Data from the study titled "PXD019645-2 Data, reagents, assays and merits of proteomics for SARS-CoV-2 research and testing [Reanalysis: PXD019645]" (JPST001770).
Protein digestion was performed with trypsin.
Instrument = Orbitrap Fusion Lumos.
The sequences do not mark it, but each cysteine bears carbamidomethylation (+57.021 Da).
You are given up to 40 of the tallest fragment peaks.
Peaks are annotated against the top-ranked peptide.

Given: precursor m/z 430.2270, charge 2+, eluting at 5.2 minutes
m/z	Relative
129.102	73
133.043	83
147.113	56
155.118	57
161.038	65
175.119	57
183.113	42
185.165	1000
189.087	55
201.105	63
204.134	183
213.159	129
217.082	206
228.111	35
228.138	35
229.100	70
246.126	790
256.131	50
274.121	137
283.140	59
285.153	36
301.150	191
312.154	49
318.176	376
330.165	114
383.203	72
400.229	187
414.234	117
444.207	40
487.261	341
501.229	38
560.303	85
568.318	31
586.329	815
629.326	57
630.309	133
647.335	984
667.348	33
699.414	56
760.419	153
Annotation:
* 175.119 = y1
* 400.229 = y4
* 487.261 = y5
* 586.329 = y6
* 699.414 = y7
* 274.121 = b2
* 383.203 = y4-NH3
* 568.318 = y6-H2O
* 285.153 = y6-NH3 2+
* 133.043 = a1
* 246.126 = a2
* 256.131 = SPA internal
Proposed sequence: CIVSPAGR (99%)
PTMs: only the fixed ones
Monoisotopic mass: 858.4382 Da
Precursor error: +1.5 ppm
Bonds covered: 5 of 7
Order not fixed by the main ion series: P5-G7